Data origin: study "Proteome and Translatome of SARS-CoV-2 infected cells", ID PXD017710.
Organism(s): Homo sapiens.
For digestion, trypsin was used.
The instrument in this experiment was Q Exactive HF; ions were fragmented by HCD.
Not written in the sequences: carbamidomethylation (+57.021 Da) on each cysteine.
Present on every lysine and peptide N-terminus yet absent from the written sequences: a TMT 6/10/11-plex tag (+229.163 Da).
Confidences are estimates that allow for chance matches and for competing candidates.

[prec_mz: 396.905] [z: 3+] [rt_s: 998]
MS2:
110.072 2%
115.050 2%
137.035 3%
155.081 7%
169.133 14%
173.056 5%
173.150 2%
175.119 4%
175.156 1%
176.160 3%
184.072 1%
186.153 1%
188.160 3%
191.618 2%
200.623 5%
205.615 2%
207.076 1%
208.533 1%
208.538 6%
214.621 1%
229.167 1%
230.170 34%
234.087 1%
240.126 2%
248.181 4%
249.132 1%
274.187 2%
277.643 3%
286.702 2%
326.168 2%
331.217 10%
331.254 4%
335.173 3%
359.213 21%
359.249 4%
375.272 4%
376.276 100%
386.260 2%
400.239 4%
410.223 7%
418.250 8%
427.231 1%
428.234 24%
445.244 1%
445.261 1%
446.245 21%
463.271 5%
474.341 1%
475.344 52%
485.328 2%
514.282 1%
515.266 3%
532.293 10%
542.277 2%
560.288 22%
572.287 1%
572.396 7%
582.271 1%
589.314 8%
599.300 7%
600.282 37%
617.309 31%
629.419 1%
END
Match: ESNGPVK
Probability: 0.99
Not ruled out: none
Calculated mass: 1187.6916 Da | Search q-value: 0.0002 | Protein: Superoxide dismutase [Cu-Zn] (SOD1, P00441) | Location: 25-31 | Species: Homo sapiens | Measured neutral mass: 1187.693 Da | Order taken from the database: none
Fragment ions:
m/z 155.08: internal GP
m/z 230.17: tag ion
m/z 286.70: y3++
m/z 331.22: a1
m/z 359.21: b1
m/z 359.25: y1-NH3
m/z 376.28: y1
m/z 418.25: a2
m/z 428.23: b2-H2O
m/z 446.25: b2
m/z 475.34: y2
m/z 532.29: a3
m/z 542.28: b3-H2O
m/z 560.29: b3
m/z 572.40: y3
m/z 589.31: a4
m/z 599.30: b4-H2O
m/z 600.28: b4-NH3
m/z 617.31: b4
m/z 629.42: y4